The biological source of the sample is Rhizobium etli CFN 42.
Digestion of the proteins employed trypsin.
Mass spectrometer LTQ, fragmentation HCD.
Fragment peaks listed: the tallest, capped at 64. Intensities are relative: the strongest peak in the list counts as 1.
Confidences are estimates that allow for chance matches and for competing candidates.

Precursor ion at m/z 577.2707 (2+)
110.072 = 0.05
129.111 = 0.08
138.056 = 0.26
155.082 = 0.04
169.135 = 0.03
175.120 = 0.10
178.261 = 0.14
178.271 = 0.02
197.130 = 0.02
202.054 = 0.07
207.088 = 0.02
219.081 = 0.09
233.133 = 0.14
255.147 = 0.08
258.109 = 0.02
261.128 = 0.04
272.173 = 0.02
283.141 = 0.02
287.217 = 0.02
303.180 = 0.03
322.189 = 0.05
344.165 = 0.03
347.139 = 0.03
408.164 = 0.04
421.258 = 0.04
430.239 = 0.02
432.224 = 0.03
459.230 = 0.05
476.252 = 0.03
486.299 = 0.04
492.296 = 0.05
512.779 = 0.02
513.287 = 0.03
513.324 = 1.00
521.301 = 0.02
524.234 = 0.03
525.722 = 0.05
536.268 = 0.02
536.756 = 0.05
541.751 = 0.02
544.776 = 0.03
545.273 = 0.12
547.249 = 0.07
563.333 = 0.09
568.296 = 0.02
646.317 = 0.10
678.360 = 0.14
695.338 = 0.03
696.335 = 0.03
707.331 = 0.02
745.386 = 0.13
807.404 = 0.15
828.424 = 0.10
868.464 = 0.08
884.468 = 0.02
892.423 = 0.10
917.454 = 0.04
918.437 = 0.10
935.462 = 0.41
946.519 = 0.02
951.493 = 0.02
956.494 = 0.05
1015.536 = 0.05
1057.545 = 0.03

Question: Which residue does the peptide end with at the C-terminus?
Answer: Residue: arginine (R).

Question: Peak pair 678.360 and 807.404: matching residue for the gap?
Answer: The separation is 129.044, consistent with glutamate (E) at residue mass 129.043.

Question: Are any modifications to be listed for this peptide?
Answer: Affirmative: oxidation on M2.

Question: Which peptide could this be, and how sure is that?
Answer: AM(+15.99)QEDAAVFR
Posterior probability: 0.99
Other candidates: none close

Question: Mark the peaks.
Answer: b2-CH4SO at 155.082; y1 at 175.120; b2 at 219.081; int DAA at 258.109; b3-CH4SO at 283.141; y2 at 322.189; b3 at 347.139; y3 at 421.258; y8-H2O^2 at 459.230; y4 at 492.296; y9^2 at 541.751; parent-CH4SO^2 at 545.273; y5 at 563.333; y6 at 678.360; y7 at 807.404; y8-H2O at 917.454; y8-NH3 at 918.437; y8 at 935.462

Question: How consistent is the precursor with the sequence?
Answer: The calculated m/z comes out at 577.2690, for an error of +3.0 ppm.

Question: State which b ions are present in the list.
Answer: b2 and b3.

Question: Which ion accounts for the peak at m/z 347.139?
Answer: The ion at m/z 347.139 is b3, corresponding to the first 3 residues (AMQ), charge 1+.

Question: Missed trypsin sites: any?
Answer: No site was missed.